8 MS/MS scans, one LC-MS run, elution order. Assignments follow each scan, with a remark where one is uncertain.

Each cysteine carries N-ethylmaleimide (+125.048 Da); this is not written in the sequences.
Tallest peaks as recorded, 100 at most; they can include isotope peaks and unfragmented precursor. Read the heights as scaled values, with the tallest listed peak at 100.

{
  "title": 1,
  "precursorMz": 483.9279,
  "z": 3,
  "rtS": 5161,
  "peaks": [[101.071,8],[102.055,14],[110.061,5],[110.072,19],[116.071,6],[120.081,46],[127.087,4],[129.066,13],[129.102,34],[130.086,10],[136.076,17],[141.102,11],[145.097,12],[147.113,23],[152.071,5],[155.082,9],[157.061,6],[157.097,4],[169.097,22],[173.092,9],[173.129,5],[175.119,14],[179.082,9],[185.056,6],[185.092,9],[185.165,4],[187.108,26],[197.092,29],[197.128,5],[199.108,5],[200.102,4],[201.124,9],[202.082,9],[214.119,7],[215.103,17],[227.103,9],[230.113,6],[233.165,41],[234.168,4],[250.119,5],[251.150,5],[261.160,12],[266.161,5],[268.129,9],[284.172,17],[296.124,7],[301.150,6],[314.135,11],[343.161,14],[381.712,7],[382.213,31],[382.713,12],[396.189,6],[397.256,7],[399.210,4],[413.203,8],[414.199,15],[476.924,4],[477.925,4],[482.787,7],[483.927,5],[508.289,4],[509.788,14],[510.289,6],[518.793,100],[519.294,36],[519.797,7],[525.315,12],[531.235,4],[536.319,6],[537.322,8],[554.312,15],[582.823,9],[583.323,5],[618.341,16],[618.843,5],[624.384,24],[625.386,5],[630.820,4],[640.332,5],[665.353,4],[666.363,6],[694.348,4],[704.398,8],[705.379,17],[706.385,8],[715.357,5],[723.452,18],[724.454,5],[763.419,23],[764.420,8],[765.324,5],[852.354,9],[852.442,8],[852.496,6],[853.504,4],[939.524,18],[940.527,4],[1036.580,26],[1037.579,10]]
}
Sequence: [Acetyl]-ATAGAPSEVVQLHK
ID confidence: good, 85%
Alternatives: none
Molecular formula: C63H104N18O21
Labelled peaks: 147.11 y1; 284.17 y2; 397.26 y3; 525.32 y4; 624.38 y5; 723.45 y6; 852.50 y7; 939.52 y8; 1036.58 y9; 518.79 y9++; 554.31 y10++; 582.82 y11++; 618.34 y12++; 215.10 b2; 343.16 b4; 414.20 b5; 129.10 y1-H2O; 130.09 y1-NH3; 266.16 y2-H2O; 508.29 y4-NH3; 509.79 y9-H2O++; 197.09 b2-H2O; 268.13 b3-H2O; 396.19 b5-H2O; 187.11 a2; 477.93 parent-H2O+++; 483.93 parent+++; 129.07 int AG; 141.10 int AP-CO; 145.10 int TA-CO; 155.08 int TA-H2O; 157.10 int PS-CO; 169.10 int AP; 173.09 int TA; 185.09 int PS; 200.10 int AGA; 230.11 int TAG; 251.15 int LH; 296.12 int PSE-H2O; 301.15 int TAGA; 314.14 int PSE; 413.20 int PSEV; 640.33 int PSEVVQ; 101.07 immonium Q; 102.06 immonium E; 110.07 immonium H; 510.29 y9-H2O++ iso1; 519.29 y9++ iso1; 519.80 y9++ iso2; 583.32 y11++ iso1; 618.84 y12++ iso1; 625.39 y5 iso1; 724.45 y6 iso1; 853.50 y7 iso1; 940.53 y8 iso1; 1037.58 y9 iso1

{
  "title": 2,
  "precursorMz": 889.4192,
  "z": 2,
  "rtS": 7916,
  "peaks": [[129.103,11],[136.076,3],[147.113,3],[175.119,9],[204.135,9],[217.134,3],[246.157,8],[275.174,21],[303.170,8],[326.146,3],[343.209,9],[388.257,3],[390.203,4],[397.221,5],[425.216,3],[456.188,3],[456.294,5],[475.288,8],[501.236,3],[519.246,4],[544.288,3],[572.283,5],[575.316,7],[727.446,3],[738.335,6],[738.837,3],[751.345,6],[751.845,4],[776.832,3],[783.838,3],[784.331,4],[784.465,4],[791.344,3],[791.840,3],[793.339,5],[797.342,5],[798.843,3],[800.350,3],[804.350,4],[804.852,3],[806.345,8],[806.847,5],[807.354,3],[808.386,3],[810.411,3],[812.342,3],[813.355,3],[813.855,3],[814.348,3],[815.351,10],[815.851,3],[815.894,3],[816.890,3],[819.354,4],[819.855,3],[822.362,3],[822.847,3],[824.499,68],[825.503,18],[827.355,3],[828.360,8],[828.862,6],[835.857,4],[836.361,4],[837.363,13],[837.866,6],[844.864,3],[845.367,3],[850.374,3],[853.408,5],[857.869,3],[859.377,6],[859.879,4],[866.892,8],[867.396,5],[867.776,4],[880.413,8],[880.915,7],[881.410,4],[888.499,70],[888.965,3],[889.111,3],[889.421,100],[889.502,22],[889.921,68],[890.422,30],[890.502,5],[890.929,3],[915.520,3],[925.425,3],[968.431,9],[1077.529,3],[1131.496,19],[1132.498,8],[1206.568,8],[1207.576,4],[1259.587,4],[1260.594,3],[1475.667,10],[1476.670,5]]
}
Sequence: [Delta:H(2)C(2)]-YLSEKYDYDVTEAR
ID confidence: fair, 80%
Alternatives: none
Labelled peaks: 175.12 y1; 246.16 y2; 575.32 y5; 853.41 y7; 968.43 y8; 1131.50 y9; 1259.59 y10; 1475.67 y12; 738.34 y12++; 303.17 b2; 390.20 b3; 519.25 b4; 810.41 b6; 925.43 b7; 501.24 b4-H2O; 275.17 a2; 880.41 parent-H2O++; 889.42 parent++; 136.08 immonium Y; 738.84 y12++ iso1; 880.92 parent-H2O++ iso1; 881.41 parent-H2O++ iso2; 889.92 parent++ iso1; 890.42 parent++ iso2; 890.93 parent++ iso3; 1132.50 y9 iso1; 1260.59 y10 iso1; 1476.67 y12 iso1

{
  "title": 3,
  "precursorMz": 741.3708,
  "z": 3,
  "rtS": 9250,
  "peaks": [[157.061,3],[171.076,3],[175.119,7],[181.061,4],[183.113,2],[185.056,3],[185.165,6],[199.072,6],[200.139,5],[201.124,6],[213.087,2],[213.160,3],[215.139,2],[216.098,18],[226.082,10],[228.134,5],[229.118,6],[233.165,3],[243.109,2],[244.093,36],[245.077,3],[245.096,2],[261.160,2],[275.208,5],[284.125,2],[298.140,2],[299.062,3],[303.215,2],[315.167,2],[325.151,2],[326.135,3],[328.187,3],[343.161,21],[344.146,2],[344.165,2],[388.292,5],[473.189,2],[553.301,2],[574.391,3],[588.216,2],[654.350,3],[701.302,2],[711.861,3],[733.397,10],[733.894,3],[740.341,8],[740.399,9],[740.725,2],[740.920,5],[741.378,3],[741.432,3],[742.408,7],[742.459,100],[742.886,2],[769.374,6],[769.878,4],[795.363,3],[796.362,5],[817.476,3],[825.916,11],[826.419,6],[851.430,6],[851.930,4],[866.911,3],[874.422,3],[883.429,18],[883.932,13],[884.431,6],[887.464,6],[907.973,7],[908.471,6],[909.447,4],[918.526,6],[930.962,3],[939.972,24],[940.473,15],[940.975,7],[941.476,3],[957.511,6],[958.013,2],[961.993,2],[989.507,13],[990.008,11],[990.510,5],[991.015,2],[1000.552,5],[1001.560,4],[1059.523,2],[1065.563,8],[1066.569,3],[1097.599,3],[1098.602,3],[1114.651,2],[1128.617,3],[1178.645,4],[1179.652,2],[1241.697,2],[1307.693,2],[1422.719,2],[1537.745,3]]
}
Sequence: NEVIDLDDELM[Oxidation]TNESVIKK with an M+1 precursor
ID confidence: firm, 99%
Alternatives: none
Molecular formula: C93H157N23O37S
Labelled peaks: 275.21 y2; 388.29 y3; 574.39 y5; 817.48 y7; 918.53 y8; 1065.56 y9; 1178.65 y10; 1307.69 y11; 654.35 y11++; 1422.72 y12; 711.86 y12++; 1537.75 y13; 769.37 y13++; 825.92 y14++; 883.43 y15++; 939.97 y16++; 989.51 y17++; 244.09 b2; 343.16 b3; 1001.56 y9-CH4SO; 1114.65 y10-CH4SO; 851.43 y15-CH4SO++; 874.42 y15-H2O++; 907.97 y16-CH4SO++; 930.96 y16-H2O++; 957.51 y17-CH4SO++; 226.08 b2-H2O; 325.15 b3-H2O; 326.14 b3-NH3; 216.10 a2; 315.17 a3; 185.17 int VI-CO; 201.12 int EV-CO; 213.16 int VI; 229.12 int EV; 245.08 int DE; 328.19 int VID; 344.15 int DLD; 473.19 int LDDE; 245.10 b2 iso1; 344.17 b3 iso1; 769.88 y13++ iso1; 826.42 y14++ iso1; 851.93 y15-CH4SO++ iso1; 883.93 y15++ iso1; 884.43 y15++ iso2; 908.47 y16-CH4SO++ iso1; 940.47 y16++ iso1; 940.98 y16++ iso2; 941.48 y16++ iso3; 958.01 y17-CH4SO++ iso1; 990.01 y17++ iso1; 990.51 y17++ iso2; 991.02 y17++ iso3; 1066.57 y9 iso1; 1179.65 y10 iso1

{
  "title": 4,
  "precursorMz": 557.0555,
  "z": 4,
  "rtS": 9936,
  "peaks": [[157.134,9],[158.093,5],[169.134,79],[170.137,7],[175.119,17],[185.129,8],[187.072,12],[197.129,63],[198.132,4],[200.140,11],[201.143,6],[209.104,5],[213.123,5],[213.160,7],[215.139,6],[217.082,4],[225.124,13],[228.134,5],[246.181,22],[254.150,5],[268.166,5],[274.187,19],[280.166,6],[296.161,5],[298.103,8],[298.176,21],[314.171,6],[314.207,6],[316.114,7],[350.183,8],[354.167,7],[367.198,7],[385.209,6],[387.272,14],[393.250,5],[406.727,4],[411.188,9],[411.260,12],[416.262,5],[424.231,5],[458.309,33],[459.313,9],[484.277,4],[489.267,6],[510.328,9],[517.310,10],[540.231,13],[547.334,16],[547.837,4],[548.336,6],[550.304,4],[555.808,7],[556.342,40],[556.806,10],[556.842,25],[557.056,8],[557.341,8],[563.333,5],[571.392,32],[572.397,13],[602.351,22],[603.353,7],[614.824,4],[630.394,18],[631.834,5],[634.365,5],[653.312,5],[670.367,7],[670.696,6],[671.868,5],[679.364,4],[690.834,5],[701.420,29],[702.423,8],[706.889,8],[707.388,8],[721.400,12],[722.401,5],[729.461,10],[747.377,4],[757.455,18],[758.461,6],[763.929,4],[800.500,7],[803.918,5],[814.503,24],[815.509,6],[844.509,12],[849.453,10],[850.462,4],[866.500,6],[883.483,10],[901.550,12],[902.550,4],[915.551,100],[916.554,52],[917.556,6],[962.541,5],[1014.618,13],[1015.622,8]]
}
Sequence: SKAHFQLALEHLQSAFLQR with an M+1 precursor
ID confidence: good, 90%
Alternatives: none
Molecular formula: C101H158N30O27
Labelled peaks: 175.12 y1; 416.26 y3; 563.33 y4; 634.37 y5; 721.40 y6; 849.45 y7; 962.54 y8; 550.30 y9++; 367.20 y9+++; 614.82 y10++; 706.89 y12++; 670.37 y17+++; 424.23 b4; 350.18 b6++; 406.73 b7++; 883.48 b8; 631.83 b11++; 158.09 y1-NH3; 679.36 b12-H2O++; 556.81 parent++++; 557.06 parent++++ iso1; 670.70 y17+++ iso1; 707.39 y12++ iso1; 722.40 y6 iso1; 850.46 y7 iso1

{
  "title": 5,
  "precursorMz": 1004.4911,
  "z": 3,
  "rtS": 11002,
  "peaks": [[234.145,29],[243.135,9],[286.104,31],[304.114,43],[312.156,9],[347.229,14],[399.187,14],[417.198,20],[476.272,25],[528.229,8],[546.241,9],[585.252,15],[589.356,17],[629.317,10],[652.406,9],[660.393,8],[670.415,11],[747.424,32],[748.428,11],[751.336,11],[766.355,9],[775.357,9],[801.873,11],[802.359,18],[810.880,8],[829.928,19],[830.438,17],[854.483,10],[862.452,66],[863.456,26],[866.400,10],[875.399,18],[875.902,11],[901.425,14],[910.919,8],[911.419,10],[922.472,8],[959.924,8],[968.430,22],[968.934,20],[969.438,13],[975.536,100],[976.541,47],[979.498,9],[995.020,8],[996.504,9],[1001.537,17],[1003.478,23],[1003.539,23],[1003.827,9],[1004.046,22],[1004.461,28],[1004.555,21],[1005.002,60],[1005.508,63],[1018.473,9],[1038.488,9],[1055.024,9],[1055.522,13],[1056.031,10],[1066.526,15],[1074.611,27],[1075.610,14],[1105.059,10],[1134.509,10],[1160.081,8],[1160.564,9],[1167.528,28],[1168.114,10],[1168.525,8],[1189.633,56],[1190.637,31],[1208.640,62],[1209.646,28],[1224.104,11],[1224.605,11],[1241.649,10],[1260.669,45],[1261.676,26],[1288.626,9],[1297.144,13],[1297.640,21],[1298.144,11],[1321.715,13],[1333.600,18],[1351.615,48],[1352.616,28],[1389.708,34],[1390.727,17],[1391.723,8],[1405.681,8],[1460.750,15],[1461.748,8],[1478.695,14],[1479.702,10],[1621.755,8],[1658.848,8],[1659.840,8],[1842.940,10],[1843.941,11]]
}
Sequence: SSEIEQQVHEPSPTAEADVLDSALEISK with an M+2 precursor
ID confidence: firm, 99%
Alternatives: none
Molecular formula: C127H205N33O51
Labelled peaks: 234.15 y2; 347.23 y3; 476.27 y4; 589.36 y5; 660.39 y6; 747.42 y7; 862.45 y8; 975.54 y9; 1074.61 y10; 1189.63 y11; 1260.67 y12; 1389.71 y13; 1460.75 y14; 1658.85 y16; 829.93 y16++; 1842.94 y18; 1055.02 y20++; 1297.14 y24++; 304.11 b3; 417.20 b4; 546.24 b5; 802.36 b7; 901.43 b8; 1038.49 b9; 1167.53 b10; 1351.62 b12; 775.36 b14++; 810.88 b15++; 875.40 b16++; 910.92 b17++; 968.43 b18++; 1160.08 y22-NH3++; 1224.10 y23-NH3++; 286.10 b3-H2O; 399.19 b4-H2O; 528.23 b5-H2O; 1333.60 b12-H2O; 766.36 b14-H2O++; 801.87 b15-H2O++; 866.40 b16-H2O++; 959.92 b18-NH3++; 1003.83 parent+++; 243.14 int EI; 585.25 int PTAEAD; 748.43 y7 iso1; 863.46 y8 iso1; 875.90 b16++ iso1; 911.42 b17++ iso1; 968.93 b18++ iso1; 969.44 b18++ iso2; 976.54 y9 iso1; 1055.52 y20++ iso1; 1056.03 y20++ iso2; 1075.61 y10 iso1; 1168.53 b10 iso1; 1190.64 y11 iso1; 1224.61 y23-NH3++ iso1; 1261.68 y12 iso1; 1297.64 y24++ iso1; 1298.14 y24++ iso2; 1352.62 b12 iso1; 1461.75 y14 iso1; 1659.84 y16 iso1; 1843.94 y18 iso1

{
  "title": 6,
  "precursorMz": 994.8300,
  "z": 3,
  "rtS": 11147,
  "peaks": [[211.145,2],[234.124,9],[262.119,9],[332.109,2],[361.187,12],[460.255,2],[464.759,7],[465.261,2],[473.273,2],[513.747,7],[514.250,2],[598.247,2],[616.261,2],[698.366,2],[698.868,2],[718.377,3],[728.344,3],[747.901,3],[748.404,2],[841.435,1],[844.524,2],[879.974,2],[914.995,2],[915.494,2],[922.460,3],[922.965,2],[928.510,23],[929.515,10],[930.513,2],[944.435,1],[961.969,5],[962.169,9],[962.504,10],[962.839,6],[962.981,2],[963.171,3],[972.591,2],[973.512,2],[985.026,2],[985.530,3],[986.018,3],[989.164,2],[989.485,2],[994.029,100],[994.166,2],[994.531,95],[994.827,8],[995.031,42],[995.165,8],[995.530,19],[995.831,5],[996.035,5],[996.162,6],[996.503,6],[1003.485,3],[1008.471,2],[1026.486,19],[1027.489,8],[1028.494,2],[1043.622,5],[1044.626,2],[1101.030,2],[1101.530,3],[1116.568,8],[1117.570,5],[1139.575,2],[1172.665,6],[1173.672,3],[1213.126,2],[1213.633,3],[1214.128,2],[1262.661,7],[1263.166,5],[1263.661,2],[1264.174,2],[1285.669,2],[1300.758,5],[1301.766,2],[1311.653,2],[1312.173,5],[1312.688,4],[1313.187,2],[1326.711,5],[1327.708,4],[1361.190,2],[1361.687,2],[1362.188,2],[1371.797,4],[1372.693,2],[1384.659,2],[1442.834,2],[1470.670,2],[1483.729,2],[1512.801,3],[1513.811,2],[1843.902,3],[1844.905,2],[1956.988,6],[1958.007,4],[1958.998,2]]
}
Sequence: NFVVEEERLPISVSDEIPLSSAS[Phospho]KEK
ID confidence: fair, 65%
Alternatives: NFVVEEERLPISVSDEIPLSS[Phospho]ASKEK - speculative, 5%
Labelled peaks (best match): 1026.49 y9; 513.75 y9++; 1139.58 y10; 1470.67 y13; 1311.65 y23++; 1361.19 y24++; 262.12 b2; 361.19 b3; 460.26 b4; 1003.49 b8; 1116.57 b9; 1326.71 b11; 1512.80 b13; 1843.90 b16; 922.46 b16++; 1956.99 b17; 473.27 y4-H3PO4; 718.38 y7-H3PO4; 928.51 y9-H3PO4; 1008.47 y9-H2O; 464.76 y9-H3PO4++; 1285.67 y12-H3PO4; 1372.69 y13-H3PO4; 1213.13 y22-H3PO4++; 1262.66 y23-H3PO4++; 698.37 b12-H2O++; 747.90 b13-H2O++; 234.12 a2; 962.17 parent-H3PO4+++; 994.83 parent+++; 211.15 int LP; 332.11 int SDE; 465.26 y9-H3PO4++ iso1; 514.25 y9++ iso1; 698.87 b12-H2O++ iso1; 748.40 b13-H2O++ iso1; 922.97 b16++ iso1; 929.52 y9-H3PO4 iso1; 930.51 y9-H3PO4 iso2; 962.50 parent-H3PO4+++ iso1; 962.84 parent-H3PO4+++ iso2; 963.17 parent-H3PO4+++ iso3; 995.17 parent+++ iso1; 1027.49 y9 iso1; 1028.49 y9 iso2; 1117.57 b9 iso1; 1213.63 y22-H3PO4++ iso1; 1214.13 y22-H3PO4++ iso2; 1263.17 y23-H3PO4++ iso1; 1263.66 y23-H3PO4++ iso2; 1264.17 y23-H3PO4++ iso3; 1327.71 b11 iso1; 1361.69 y24++ iso1; 1362.19 y24++ iso2; 1513.81 b13 iso1; 1844.91 b16 iso1; 1958.01 b17 iso1; 1959.00 b17 iso2

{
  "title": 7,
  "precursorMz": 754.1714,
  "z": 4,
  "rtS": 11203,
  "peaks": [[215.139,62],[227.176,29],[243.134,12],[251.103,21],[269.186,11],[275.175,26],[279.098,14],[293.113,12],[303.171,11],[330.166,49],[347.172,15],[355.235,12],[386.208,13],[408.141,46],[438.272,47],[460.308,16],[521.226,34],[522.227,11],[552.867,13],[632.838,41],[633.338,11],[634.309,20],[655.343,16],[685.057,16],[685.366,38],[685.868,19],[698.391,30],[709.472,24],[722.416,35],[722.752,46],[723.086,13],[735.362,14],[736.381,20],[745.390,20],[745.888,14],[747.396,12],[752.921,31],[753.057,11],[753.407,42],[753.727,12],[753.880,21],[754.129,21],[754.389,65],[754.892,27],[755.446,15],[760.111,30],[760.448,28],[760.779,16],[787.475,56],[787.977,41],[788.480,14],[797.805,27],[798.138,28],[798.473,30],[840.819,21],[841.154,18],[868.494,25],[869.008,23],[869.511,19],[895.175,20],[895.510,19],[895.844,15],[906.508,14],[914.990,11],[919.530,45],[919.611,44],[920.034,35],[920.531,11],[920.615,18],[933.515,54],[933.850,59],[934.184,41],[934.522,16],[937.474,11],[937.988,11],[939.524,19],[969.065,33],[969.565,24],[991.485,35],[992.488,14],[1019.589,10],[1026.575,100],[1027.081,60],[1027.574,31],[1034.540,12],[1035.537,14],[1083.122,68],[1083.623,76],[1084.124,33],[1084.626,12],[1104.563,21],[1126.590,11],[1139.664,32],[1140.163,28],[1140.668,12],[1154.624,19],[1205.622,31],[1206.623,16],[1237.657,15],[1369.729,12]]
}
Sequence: TLDYELIIDVTYPEKDGKPLPKPVIR with an M+1 precursor
ID confidence: firm, 99%
Alternatives: none
Molecular formula: C140H226N32O41
Labelled peaks: 709.47 y6; 919.61 y8; 460.31 y8++; 552.87 y10++; 787.48 y14++; 869.01 y15++; 919.53 y16++; 969.07 y17++; 1026.58 y18++; 1083.12 y19++; 722.42 y19+++; 1139.66 y20++; 760.11 y20+++; 797.81 y21+++; 840.82 y22+++; 895.18 y23+++; 933.52 y24+++; 215.14 b2; 330.17 b3; 735.36 b6; 227.18 int LI; 243.13 int EL; 251.10 int DY-CO; 279.10 int DY; 293.11 int YE; 408.14 int DYE; 521.23 int LDYE; 655.34 int PEKDGK; 522.23 int LDYE iso1; 722.75 y19+++ iso1; 723.09 y19+++ iso2; 760.45 y20+++ iso1; 760.78 y20+++ iso2; 787.98 y14++ iso1; 788.48 y14++ iso2; 798.14 y21+++ iso1; 798.47 y21+++ iso2; 841.15 y22+++ iso1; 869.51 y15++ iso1; 895.51 y23+++ iso1; 895.84 y23+++ iso2; 920.03 y16++ iso1; 920.53 y16++ iso2; 920.62 y8 iso1; 933.85 y24+++ iso1; 934.18 y24+++ iso2; 934.52 y24+++ iso3; 969.57 y17++ iso1; 1027.08 y18++ iso1; 1027.57 y18++ iso2; 1083.62 y19++ iso1; 1084.12 y19++ iso2; 1084.63 y19++ iso3; 1140.16 y20++ iso1; 1140.67 y20++ iso2

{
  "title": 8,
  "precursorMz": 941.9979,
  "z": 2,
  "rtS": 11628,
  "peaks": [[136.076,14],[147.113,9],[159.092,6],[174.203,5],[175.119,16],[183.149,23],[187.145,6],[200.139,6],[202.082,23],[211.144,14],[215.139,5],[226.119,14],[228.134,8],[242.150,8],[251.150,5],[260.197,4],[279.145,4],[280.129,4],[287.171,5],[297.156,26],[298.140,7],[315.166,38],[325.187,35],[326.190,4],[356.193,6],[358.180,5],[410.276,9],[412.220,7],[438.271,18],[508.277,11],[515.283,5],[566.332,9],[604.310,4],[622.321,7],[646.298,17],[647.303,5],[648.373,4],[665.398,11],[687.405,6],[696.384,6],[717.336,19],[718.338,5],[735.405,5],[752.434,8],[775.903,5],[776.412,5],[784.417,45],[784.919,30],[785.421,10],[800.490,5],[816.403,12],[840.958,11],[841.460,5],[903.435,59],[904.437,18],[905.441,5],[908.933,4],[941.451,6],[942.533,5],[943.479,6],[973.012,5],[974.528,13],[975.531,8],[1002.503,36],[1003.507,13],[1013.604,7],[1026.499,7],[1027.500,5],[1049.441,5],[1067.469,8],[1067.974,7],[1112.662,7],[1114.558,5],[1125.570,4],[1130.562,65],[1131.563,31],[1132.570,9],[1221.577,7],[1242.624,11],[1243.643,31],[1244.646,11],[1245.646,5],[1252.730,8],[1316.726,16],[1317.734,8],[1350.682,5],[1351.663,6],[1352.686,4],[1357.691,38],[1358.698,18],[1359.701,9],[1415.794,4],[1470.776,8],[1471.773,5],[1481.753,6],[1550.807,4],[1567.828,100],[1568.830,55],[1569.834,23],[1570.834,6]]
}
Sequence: NSLPINIQVSVAGCSVR with an M+1 precursor
ID confidence: firm, 99%
Alternatives: none
Molecular formula: C80H136N24O26S
Labelled peaks: 175.12 y1; 646.30 y5; 717.34 y6; 816.40 y7; 903.44 y8; 1002.50 y9; 1130.56 y10; 1243.64 y11; 622.32 y11++; 1357.69 y12; 1470.78 y13; 1567.83 y14; 784.42 y14++; 840.96 y15++; 202.08 b2; 315.17 b3; 412.22 b4; 752.43 b7; 1550.81 y14-NH3; 775.90 y14-NH3++; 297.16 b3-H2O; 298.14 b3-NH3; 508.28 b5-NH3; 735.41 b7-NH3; 287.17 a3; 183.15 int LP-CO; 200.14 int IN-CO; 211.14 int LP; 228.13 int IN; 242.15 int IQ; 325.19 int PIN; 356.19 int NIQ; 438.27 int LPIN; 566.33 int PINIQ; 665.40 int PINIQV; 326.19 int PIN iso1; 647.30 y5 iso1; 718.34 y6 iso1; 784.92 y14++ iso1; 785.42 y14++ iso2; 841.46 y15++ iso1; 904.44 y8 iso1; 905.44 y8 iso2; 1003.51 y9 iso1; 1131.56 y10 iso1; 1132.57 y10 iso2; 1244.65 y11 iso1; 1245.65 y11 iso2; 1358.70 y12 iso1; 1359.70 y12 iso2; 1471.77 y13 iso1; 1568.83 y14 iso1; 1569.83 y14 iso2; 1570.83 y14 iso3

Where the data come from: The sample was prepared from Drosophila melanogaster. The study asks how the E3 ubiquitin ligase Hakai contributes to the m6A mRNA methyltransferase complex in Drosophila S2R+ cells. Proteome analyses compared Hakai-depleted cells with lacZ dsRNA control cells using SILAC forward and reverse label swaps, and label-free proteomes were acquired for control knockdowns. Recorded for this sample: strain: S2R+; material: cells; genotype: control knockdown (lacZ dsRNA). Proteolytic enzyme: trypsin. Fragment spectra were generated by HCD and measured on Q Exactive Plus.